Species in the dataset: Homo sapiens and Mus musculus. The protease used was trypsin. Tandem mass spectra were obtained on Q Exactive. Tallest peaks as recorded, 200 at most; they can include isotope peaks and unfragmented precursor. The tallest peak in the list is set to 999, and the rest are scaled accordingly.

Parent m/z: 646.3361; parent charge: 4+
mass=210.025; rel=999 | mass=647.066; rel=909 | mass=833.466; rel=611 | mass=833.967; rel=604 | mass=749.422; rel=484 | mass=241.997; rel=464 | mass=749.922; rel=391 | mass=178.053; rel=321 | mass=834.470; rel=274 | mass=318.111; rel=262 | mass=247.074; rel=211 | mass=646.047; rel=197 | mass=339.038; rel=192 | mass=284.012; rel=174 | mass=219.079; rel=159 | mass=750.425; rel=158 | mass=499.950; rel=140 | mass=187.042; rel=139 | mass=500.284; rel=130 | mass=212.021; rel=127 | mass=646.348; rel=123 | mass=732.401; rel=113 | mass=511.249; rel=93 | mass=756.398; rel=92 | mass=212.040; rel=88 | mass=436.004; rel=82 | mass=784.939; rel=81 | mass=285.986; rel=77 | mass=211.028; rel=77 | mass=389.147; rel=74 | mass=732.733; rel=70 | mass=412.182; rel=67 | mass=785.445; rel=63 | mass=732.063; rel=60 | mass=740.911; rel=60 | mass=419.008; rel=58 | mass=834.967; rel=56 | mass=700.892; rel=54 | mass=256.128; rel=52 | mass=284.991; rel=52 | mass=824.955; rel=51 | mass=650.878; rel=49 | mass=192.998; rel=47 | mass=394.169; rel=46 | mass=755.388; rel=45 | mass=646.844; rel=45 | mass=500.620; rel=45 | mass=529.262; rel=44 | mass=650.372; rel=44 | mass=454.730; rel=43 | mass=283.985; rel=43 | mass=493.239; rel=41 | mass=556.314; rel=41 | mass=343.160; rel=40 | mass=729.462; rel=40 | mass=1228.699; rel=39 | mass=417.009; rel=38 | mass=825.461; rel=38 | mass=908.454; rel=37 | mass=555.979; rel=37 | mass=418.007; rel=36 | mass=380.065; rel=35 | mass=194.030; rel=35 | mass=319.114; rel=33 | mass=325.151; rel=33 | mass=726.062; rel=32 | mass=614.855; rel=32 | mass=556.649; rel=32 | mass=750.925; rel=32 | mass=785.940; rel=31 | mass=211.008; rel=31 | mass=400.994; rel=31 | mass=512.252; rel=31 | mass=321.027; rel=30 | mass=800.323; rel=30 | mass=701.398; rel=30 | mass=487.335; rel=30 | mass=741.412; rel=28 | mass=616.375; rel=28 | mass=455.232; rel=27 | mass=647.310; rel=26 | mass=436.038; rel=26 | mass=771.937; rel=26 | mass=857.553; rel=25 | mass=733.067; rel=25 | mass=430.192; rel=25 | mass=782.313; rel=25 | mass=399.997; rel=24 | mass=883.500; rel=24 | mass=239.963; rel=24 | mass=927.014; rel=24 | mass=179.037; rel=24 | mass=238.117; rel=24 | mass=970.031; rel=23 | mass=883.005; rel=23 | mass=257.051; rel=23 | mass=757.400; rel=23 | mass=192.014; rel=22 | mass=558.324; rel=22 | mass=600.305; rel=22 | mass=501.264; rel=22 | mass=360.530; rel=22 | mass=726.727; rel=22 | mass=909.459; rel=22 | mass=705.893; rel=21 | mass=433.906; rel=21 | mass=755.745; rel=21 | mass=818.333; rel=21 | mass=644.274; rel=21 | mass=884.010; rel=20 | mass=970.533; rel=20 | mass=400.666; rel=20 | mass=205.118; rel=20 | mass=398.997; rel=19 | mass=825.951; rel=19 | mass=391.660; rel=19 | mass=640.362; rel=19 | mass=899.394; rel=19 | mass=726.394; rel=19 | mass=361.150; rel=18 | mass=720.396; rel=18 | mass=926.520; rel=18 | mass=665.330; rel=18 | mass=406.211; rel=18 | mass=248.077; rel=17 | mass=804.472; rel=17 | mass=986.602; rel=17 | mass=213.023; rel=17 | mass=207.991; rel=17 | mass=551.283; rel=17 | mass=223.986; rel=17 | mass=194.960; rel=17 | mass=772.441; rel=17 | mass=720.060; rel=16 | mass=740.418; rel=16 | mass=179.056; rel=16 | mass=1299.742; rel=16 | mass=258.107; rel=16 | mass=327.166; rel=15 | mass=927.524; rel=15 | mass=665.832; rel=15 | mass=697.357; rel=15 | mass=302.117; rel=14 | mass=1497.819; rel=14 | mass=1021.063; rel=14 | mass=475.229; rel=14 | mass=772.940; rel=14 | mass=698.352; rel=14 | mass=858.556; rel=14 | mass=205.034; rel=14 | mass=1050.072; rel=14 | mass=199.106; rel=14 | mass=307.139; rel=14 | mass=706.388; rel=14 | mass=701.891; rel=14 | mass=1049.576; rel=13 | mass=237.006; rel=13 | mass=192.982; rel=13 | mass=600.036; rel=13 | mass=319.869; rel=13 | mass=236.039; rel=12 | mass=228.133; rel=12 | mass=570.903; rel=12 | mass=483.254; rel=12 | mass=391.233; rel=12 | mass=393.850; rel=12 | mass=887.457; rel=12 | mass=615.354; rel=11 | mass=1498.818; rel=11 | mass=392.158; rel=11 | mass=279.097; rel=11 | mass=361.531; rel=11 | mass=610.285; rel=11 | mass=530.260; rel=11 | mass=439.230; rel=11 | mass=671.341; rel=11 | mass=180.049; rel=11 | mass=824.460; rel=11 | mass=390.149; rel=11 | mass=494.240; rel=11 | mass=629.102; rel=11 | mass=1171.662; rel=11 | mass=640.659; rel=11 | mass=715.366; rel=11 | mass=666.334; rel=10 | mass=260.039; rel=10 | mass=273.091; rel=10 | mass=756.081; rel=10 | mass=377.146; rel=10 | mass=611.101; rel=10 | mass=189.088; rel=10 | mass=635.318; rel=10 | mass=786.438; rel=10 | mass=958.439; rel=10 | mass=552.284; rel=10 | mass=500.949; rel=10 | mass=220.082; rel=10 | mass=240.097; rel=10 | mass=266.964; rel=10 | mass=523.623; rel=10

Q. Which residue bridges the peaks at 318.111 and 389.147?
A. Measured gap 71.036 versus residue mass 71.037: a match to alanine (A).

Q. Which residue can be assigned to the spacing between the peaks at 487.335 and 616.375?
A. The gap equals 129.040 and corresponds to glutamate (E), which has a residue mass of 129.043.

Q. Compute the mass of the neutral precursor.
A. The calculation (m/z − 1.00728) × 4 returns 2581.315 Da.

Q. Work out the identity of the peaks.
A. 487.335 is y4; 616.375 is y5; 729.462 is y6; 857.553 is y7; 986.602 is y8; 1171.662 is y10; 391.233 is y10+++; 1228.699 is y11; 614.855 is y11++; 1299.742 is y12; 650.372 is y12++; 700.892 is y13++; 1497.819 is y14; 749.422 is y14++; 499.950 is y14+++; 784.939 is y15++; 523.623 is y15+++; 833.466 is y16++; 555.979 is y16+++; 883.005 is y17++; 926.520 is y18++; 970.031 is y19++; 732.063 is y22+++; 755.745 is y23+++; 247.074 is b2; 318.111 is b3; 389.147 is b4; 644.274 is b7; 818.333 is b9; 740.418 is y14-H2O++; 740.911 is y14-NH3++; 824.460 is y16-H2O++; 824.955 is y16-NH3++; 800.323 is b9-H2O; 899.394 is b10-H2O; 219.079 is a2; 238.117 is internal-PGT-H2O; 256.128 is internal-PGT; 327.166 is internal-APGT; 343.160 is internal-PGTS; 430.192 is internal-PGTSS; 529.262 is internal-PGTSSV; 220.082 is a2 iso1; 248.077 is b2 iso1; 319.114 is b3 iso1; 390.149 is b4 iso1; 500.284 is y14+++ iso1; 500.620 is y14+++ iso2; 556.314 is y16+++ iso1; 556.649 is y16+++ iso2; 615.354 is y11++ iso1; 650.878 is y12++ iso1; 701.398 is y13++ iso1; 732.401 is y22+++ iso1; 732.733 is y22+++ iso2; 733.067 is y22+++ iso3; 741.412 is y14-NH3++ iso1; 749.922 is y14++ iso1; 750.425 is y14++ iso2; 750.925 is y14++ iso3; 756.081 is y23+++ iso1; 785.445 is y15++ iso1; 785.940 is y15++ iso2; 786.438 is y15++ iso3; 825.461 is y16-NH3++ iso1; 833.967 is y16++ iso1; 834.470 is y16++ iso2; 834.967 is y16++ iso3; 858.556 is y7 iso1; 883.500 is y17++ iso1; 927.014 is y18++ iso1; 970.533 is y19++ iso1; 1498.818 is y14 iso1

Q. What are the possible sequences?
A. DMAAPGTSSVPAPTAGNAEKLEIAKR
Est. probability: 0.99